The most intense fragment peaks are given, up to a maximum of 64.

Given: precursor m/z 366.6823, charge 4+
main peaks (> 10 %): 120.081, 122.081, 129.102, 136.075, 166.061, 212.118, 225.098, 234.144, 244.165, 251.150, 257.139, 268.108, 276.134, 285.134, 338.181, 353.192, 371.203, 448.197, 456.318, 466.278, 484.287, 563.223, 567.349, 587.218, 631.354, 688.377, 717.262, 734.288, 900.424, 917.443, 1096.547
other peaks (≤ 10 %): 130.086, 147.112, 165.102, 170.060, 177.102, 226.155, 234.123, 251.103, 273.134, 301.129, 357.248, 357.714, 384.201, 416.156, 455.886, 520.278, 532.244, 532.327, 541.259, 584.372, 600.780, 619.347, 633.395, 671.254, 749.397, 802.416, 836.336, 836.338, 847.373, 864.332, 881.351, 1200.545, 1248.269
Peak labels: 147.112 -> y_1, 234.144 -> y_2, 371.203 -> y_3, 484.287 -> y_4, 631.354 -> y_5, 688.377 -> y_6, 802.416 -> y_7, 917.443 -> y_8, 384.201 -> b_3, 129.102 -> y_1-18, 130.086 -> y_1-17, 353.192 -> y_3-18, 177.102 -> y_3-18^2+, 466.278 -> y_4-18, 900.424 -> y_8-17, 532.244 -> y_9-17^2+, 1200.545 -> y_10-17, 600.780 -> y_10-17^2+, 338.181 -> internal LHS, 416.156 -> internal HYD, 448.197 -> internal FHY, 563.223 -> internal FHYD, 120.081 -> imm. F, 136.075 -> imm. Y
Putative peptide: VFHYDNGFLHSK
Match confidence: 99%
Close rivals: nothing close
Modifications: none | Precursor mass error: +0.5 ppm | Explained intensity: 44% | Bond coverage: 9 of 11

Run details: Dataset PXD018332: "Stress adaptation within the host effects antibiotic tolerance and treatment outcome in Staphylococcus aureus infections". Taxon: Staphylococcus aureus. Protein cleavage by trypsin. Instrument for these spectra: Q Exactive.